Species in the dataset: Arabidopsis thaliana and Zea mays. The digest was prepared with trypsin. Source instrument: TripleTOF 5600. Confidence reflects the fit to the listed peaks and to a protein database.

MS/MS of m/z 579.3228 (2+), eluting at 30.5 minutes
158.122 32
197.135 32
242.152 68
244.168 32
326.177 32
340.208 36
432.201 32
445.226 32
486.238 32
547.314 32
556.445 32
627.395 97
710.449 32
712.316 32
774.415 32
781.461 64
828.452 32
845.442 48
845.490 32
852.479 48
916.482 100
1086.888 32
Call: AAVAAM[Oxidation]PELLR
Chance of being right: 0.45
Next best: AAVAAM[Oxidation]PEILR (0.45)
Ion assignments (first sequence):
y8: 916.482
y5: 627.395
b3: 242.152
y7-CH4SO: 781.461
y7: 845.442
y8-CH4SO: 852.479
y7-NH3: 828.452
parent-CH4SO²⁺: 547.314
y6: 774.415